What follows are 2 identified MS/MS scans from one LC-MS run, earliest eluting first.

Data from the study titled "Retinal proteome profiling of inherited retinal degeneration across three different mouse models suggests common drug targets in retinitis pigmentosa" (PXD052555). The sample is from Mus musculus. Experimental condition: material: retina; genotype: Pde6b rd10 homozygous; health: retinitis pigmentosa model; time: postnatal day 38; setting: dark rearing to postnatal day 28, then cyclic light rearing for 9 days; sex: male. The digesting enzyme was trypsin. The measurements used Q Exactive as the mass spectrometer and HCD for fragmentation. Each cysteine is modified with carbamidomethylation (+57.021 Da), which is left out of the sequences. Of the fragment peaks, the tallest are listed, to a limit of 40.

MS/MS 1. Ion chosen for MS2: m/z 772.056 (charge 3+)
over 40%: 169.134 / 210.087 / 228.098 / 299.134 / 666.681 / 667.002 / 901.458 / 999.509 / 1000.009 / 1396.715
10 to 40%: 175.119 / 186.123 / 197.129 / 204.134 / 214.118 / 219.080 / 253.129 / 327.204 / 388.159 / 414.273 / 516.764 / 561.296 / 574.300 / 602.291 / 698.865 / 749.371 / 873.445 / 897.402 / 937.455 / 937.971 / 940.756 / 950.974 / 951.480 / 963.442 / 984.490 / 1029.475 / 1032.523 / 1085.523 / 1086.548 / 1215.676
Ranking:
1) GSTAPVGGGSFPTITPREPWDGK [probable]
Modified residues: none
Chemical formula: C103H156N28O33
Bond coverage: 8 of 22
Protein's organism: Mus musculus
Order taken from the database: G1-A4, G7-F11, P12-I14, P16-E18, P19-D21, G22-K23
Fragment annotation: 204.134 is y2+ +GK; 602.291 is y5+ +PWD; 984.490 is y8+ +PRE; 1085.523 is y9+ +T; 1396.715 is y12+ +PTI; 698.865 is y12++; 901.458 is y17++; 950.974 is y18++ +V; 999.509 is y19++ +P; 186.123 is y2-H2O+; 228.098 is b3-H2O+; 299.134 is b4-H2O+; 214.118 is int. VGG; 951.480 is y18++ iso1; 1000.009 is y19++ iso1

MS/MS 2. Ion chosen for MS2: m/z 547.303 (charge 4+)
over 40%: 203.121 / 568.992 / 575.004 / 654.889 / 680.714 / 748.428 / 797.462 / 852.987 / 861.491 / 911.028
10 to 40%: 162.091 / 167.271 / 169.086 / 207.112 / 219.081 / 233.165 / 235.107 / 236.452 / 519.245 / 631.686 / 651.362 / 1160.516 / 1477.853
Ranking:
1) FSMVQVWPVRQVRPVTEK [probable]
Modified residues: none
Chemical formula: C100H160N28O25S
Bond coverage: 5 of 17
Protein's organism: Mus musculus
Order taken from the database: F1-S2, V6-W7, P8-K18
Fragment annotation: 654.889 is y11++; 797.462 is y13++ +VW; 861.491 is y14++ +Q; 911.028 is y15++ +V; 651.362 is y16+++ +M; 235.107 is b2+ +FS; 207.112 is a2+; 219.081 is int. SM